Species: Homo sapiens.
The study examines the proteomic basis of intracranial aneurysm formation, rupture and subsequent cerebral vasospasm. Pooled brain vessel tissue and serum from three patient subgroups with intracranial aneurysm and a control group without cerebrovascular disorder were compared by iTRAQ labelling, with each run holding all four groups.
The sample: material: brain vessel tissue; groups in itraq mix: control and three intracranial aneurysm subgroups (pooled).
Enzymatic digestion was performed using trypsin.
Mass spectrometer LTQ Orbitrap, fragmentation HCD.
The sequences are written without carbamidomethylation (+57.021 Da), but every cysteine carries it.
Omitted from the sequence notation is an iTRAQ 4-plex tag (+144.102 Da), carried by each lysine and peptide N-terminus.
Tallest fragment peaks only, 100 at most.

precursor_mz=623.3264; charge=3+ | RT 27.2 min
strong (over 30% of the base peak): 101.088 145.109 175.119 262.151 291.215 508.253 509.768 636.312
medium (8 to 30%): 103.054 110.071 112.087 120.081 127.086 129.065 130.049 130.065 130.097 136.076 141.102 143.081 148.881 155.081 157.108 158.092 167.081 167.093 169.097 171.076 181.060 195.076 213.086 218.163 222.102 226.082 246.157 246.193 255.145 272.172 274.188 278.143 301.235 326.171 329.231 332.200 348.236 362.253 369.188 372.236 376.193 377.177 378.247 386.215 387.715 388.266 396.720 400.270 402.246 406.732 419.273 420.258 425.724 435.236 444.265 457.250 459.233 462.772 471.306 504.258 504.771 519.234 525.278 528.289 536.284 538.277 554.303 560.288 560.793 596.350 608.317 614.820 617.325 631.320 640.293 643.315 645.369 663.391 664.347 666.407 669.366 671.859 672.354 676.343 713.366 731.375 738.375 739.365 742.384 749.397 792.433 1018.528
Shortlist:
1. TFDQLTPEESKER | 99%
Formula: C75[13C]6H130N20[15N]2O28
Theoretical neutral mass: 1866.9567 Da
Share of listed intensity explained: 38%
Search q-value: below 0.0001
Protein: Calumenin (CALU, O43852)
Location: 60-72
Taxon: Homo sapiens
Neutral mass: 1866.957 Da
Explained peaks:
| m/z | ion |
|---|---|
| 112.087 | Imm-R-NH3 |
| 120.081 | Imm-F |
| 145.109 | intact tag |
| 157.108 | y1-H2O |
| 158.092 | y1-NH3 |
| 175.119 | y1 |
| 218.163 | a1 |
| 246.157 | b1 |
| 332.200 | y4²⁺ |
| 387.715 | y5-H2O²⁺ |
| 396.720 | y5²⁺ |
| 508.253 | b3 |
| 509.768 | y7²⁺ |
| 560.288 | y8²⁺ |
| 560.793 | y8²⁺ 13C |
| 608.317 | y9-NH3²⁺ |
| 617.325 | parent-H2O³⁺ |
| 636.312 | b4 |
| 663.391 | y4 |
| 671.859 | y10-H2O²⁺ |
| 672.354 | y10-NH3²⁺ |
| 738.375 | y11²⁺ |
| 749.397 | b5 |
| 792.433 | y5 |
| 1018.528 | y7 |